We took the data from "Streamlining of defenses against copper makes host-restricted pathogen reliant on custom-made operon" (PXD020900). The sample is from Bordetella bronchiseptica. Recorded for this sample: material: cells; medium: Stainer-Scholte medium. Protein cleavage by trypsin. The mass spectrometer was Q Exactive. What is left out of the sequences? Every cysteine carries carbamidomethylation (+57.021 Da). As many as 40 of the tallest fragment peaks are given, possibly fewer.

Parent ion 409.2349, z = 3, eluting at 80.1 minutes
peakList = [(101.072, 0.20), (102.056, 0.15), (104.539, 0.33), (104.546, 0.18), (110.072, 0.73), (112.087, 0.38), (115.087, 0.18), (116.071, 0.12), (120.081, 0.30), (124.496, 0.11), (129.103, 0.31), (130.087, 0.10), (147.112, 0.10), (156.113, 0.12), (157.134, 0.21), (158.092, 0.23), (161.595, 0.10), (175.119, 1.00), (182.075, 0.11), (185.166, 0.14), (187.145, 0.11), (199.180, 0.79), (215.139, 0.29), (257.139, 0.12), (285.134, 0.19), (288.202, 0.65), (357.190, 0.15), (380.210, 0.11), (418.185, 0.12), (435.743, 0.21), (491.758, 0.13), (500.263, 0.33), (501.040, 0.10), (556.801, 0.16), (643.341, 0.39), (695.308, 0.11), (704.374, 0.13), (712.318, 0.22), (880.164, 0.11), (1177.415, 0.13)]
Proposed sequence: LIEARPEELR [99%]
Mods: none
Mass error: +0.2 ppm
Matched intensity: 46%
Bond coverage: 6 of 9
From protein: Chromosome partition protein Smc (smc, A0ABR4RM07)
Residues: 203-212
Observed mass: 1224.683 Da
Order not shown by the fragments: A4-R5, P6-E8
What each peak is:
- E immonium, 102.06
- R-17 immonium, 112.09
- y1-17, 158.09
- y1, 175.12
- a2, 199.18
- y2, 288.20
- int. EAR, 357.19
- y7^2, 435.74
- y8^2, 500.26
- y9^2, 556.80
- y5, 643.34